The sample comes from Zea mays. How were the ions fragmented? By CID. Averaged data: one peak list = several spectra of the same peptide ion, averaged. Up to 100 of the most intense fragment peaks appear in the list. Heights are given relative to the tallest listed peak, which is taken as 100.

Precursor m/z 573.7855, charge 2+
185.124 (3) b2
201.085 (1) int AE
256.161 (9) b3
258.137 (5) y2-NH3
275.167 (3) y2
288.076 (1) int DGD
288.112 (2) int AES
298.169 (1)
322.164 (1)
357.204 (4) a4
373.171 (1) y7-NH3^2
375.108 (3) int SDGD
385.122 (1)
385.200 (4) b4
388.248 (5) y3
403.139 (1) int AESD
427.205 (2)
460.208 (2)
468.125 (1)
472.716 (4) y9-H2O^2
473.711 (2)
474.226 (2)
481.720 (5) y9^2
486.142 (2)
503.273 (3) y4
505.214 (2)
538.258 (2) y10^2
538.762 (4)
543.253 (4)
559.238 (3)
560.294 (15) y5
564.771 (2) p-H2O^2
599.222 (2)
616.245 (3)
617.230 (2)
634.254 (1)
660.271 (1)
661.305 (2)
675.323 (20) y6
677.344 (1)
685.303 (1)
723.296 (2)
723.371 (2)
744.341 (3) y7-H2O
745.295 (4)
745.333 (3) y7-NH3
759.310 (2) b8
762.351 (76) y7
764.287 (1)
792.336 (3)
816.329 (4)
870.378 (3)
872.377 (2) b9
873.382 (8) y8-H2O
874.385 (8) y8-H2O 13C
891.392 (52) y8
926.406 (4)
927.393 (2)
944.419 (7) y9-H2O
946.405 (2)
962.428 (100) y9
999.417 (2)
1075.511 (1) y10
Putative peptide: ALAESDGDLQK
Conf.: 0.99
Modifications: none
Chemical formula: C47H79N13O20
Monoisotopic mass: 1145.5564 Da
Share of listed intensity explained: 83%
Cleavages seen: 9 of 10